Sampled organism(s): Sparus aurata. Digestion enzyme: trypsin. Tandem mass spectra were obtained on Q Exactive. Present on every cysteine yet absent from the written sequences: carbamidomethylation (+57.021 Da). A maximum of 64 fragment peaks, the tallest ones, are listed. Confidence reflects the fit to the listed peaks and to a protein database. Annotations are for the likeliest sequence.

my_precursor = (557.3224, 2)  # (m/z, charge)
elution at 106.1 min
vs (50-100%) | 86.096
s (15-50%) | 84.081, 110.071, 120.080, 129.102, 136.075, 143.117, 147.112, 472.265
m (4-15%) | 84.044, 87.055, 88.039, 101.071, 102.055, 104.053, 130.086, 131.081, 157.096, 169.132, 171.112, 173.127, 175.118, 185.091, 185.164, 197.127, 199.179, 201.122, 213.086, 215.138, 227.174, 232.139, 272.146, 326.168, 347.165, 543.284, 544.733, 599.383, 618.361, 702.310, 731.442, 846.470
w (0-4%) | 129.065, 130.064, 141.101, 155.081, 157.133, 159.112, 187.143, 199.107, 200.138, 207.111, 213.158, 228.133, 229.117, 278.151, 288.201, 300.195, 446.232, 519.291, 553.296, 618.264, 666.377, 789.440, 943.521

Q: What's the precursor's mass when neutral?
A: It is 1112.630 Da, since (m/z − 1.00728) × 2 gives that value.

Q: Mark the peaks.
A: 84.044 is immonium Q-NH3; 84.081 is immonium K-NH3; 86.096 is immonium L/I; 88.039 is immonium D; 101.071 is immonium Q; 104.053 is immonium M; 129.102 is y1-H2O; 130.086 is y1-NH3; 143.117 is a2; 147.112 is y1; 171.112 is b2; 278.151 is y2; 326.168 is int PDL; 472.265 is y8 2+; 519.291 is y4; 553.296 is int PDLVQ; 618.361 is y5; 666.377 is int PDLVQI; 731.442 is y6; 846.470 is y7; 943.521 is y8

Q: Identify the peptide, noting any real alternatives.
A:
  AVPDLVQIMK (high, 99%)

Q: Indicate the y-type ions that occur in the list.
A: y1, y2, y4, y5, y6, y7 and y8.

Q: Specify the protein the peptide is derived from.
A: AP-1 complex subunit gamma (AP1G2, A0A671XF13), residues 215 to 224.

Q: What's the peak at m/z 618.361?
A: The ion at m/z 618.361 is y5, corresponding to the last 5 residues (VQIMK), charge 1+.